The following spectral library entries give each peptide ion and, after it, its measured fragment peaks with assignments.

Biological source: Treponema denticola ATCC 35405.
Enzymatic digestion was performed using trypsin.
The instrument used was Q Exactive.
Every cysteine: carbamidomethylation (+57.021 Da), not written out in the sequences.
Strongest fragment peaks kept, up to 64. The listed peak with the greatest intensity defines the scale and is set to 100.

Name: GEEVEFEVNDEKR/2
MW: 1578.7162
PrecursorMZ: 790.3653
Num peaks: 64
120.081 21 immonium F
129.102 67
130.086 13
133.043 8
136.076 25
141.066 17
147.113 15
159.077 35 a2
166.061 7
171.113 7
173.129 7
175.119 33 y1
183.113 15
187.071 100 b2
199.108 5
201.123 22 int. EV-CO
211.107 6 int. EV-H2O
229.118 17 int. EV
240.134 7 int. EK-H2O
241.082 7 int. EE-H2O
247.144 7
249.123 6 int. EF-CO
258.145 13 int. EK
259.092 5 int. EE
267.109 5
273.135 7
276.156 10
277.118 12 int. EF
284.103 10
290.080 6
298.104 11 b3-H2O
301.129 26
303.214 27 y2
314.132 7
316.114 58 b3
340.151 5
387.187 9 a4
415.182 8 b4
415.232 6 y3-NH3
430.166 7
432.256 25 y3
436.185 24
448.220 6
449.133 7
458.199 6
476.212 9
499.203 5
547.285 7 y4
583.255 14
632.769 9
644.300 7 y5-NH3
654.290 12
661.327 27 y5
760.395 33 y6
806.374 6
869.385 9
889.439 33 y7
941.364 6
998.424 9
1036.505 64 y8
1127.463 12
1147.539 14 y9-H2O
1165.549 58 y9
1264.618 14 y10
Certainty: confident, 99%

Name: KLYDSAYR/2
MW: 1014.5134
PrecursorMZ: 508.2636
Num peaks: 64
129.102 100
130.086 21
136.076 21 immonium Y
145.097 3
147.113 26
157.108 3 y1-H2O
158.092 8 y1-NH3
175.119 28 y1
183.113 3
195.076 2
197.165 15
200.139 4
206.093 4
212.103 4
213.087 4
214.192 3 a2
218.149 11
224.175 8 b2-H2O
225.172 2
228.134 2
231.123 8
242.187 4 b2
247.144 2
249.160 5
256.092 3 int. DSA-H2O
261.157 3
274.103 3 int. DSA
279.097 3
284.682 4
319.197 5
321.156 13 y2-NH3
326.172 3
338.182 2 y2
348.120 3
384.236 5
390.231 3
390.724 2
392.189 4 y3-NH3
409.219 2 y3
419.156 4
437.167 4 int. YDSA
469.324 5
496.251 51 y4
497.320 21
500.266 2
540.362 7
551.331 4
568.357 28
585.383 5
611.279 16 y5
668.422 8
696.417 19
725.441 3
752.442 3
753.443 5
769.468 11
774.341 45 y6
779.449 8
797.460 6
840.507 13
842.435 2
868.499 3
887.424 29 y7
897.414 3
Certainty: confident, 99%

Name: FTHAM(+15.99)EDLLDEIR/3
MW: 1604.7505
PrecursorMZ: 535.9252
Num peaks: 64
120.081 78 immonium F
129.102 55
130.065 18
130.086 14
132.081 14
136.076 42
147.113 19
156.113 9
158.092 18 y1-NH3
159.078 5
159.092 47
169.134 18
170.060 9
171.149 9
173.129 7
175.119 64 y1
183.113 12
197.128 7
199.181 7
201.123 14
208.071 7
209.104 14 int. HA
215.139 11
217.082 9 int. ED-CO
217.137 17
229.118 11 b4^2
239.114 17 int. TH
241.134 9
244.130 11
245.077 24 int. ED
245.130 8
249.160 4
262.151 7
270.632 8
271.176 17 y2-NH3
287.151 7
288.203 72 y2
342.156 8
358.160 9 int. EDL
368.172 10 b3-H2O
386.182 22 b3
399.237 10 y3-H2O
417.246 49 y3
424.667 11 b7^2
429.224 7 a4
457.226 15 b4
488.319 7
531.307 7
532.273 100 y4
547.303 8
571.337 7
589.322 10
600.207 13
604.250 12 b5
645.356 57 y5
663.346 6
733.299 9 b6
758.438 13 y6
784.324 15 b7-CH4SO
817.455 8
825.407 10
848.323 34 b7
860.383 4
961.421 4 b8
Certainty: confident, 99%

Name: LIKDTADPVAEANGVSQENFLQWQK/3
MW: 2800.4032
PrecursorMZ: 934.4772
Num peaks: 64
120.081 29 immonium F
129.102 100 y1-H2O
130.086 28 y1-NH3
136.076 35
138.055 12
147.113 36 y1
157.134 11
159.092 24 immonium W
169.134 37 b3-H2O^2
172.072 16 int. NG
173.093 10 int. TA
175.119 14
185.128 23
186.087 10 int. AN
197.129 20 int. PV
199.181 36 a2
201.087 32 int. AE
216.098 31 int. SQ
226.118 18
227.175 13 b2
240.134 10
242.150 15 int. LQ
243.109 12 int. ANG
244.129 17 int. KD
257.160 20 y2-H2O
258.145 36 y2-NH3
268.165 23 int. PVA
272.124 14 int. AEA
275.171 19 y2
297.156 10
298.118 17
315.142 22 int. QW
375.202 10 int. NFL
397.209 21 int. PVAE
427.734 23 b8^2
443.186 12
461.251 73 y3
463.270 10
470.300 11 b4
477.269 11 b9^2
513.227 15
531.241 40
571.294 18
572.282 33 y4-NH3
585.279 14
589.312 42 y4
606.248 16
639.311 13
642.387 13 b6
644.325 10
702.403 31
727.364 20
739.401 14 b7-H2O
757.410 65 b7
798.403 16
849.458 16 y6
953.532 27 b9
963.504 30 y7
1024.571 17 b10
1092.544 24 y8
1153.606 10 b11
1220.606 11 y9
1290.619 12 y10-NH3
1307.637 52 y10
Certainty: confident, 99%

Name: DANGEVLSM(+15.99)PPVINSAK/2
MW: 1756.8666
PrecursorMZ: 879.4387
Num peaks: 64
129.102 14 y1-H2O
130.086 4 y1-NH3
136.076 8
138.055 4
147.113 7 y1
159.077 11 a2
162.102 4
169.133 4 int. PV-CO
172.072 8 int. NG
175.119 4
183.113 5
186.087 4 int. AN
187.071 14 b2
197.128 4 int. PV
212.103 5
218.150 4 y2
226.155 6
228.134 5 int. IN
254.149 4
266.186 4
271.104 4
278.113 4
284.088 5 b3-NH3
286.140 6 int. GEV
294.181 14 int. PPV
301.114 16 b3
305.182 7 y3
311.172 4
327.130 4
355.124 7
358.136 12 b4
379.271 5
400.188 4
402.197 4 y4-NH3
407.267 16 int. PPVI
419.225 18 y4
426.177 5
442.156 6
452.139 5
469.167 4 b5-H2O
470.152 15 b5-NH3
487.178 11 b5
521.309 9 int. PPVIN
532.309 19 y5
541.224 4
568.236 4 b6-H2O
569.222 6 b6-NH3
586.245 5 b6
608.340 6 int. PPVINS
679.377 4
697.391 6
728.430 11 y7
807.473 7 y8-H2O
808.458 10 y8-NH3
825.483 100 y8
908.521 7 y9-CH4SO
931.487 6
972.521 6 y9
995.554 13 y10-CH4SO
1059.548 9 y10
1108.635 12 y11-CH4SO
1172.633 8 y11
1207.708 5 y12-CH4SO
1271.701 4 y12
Certainty: confident, 99%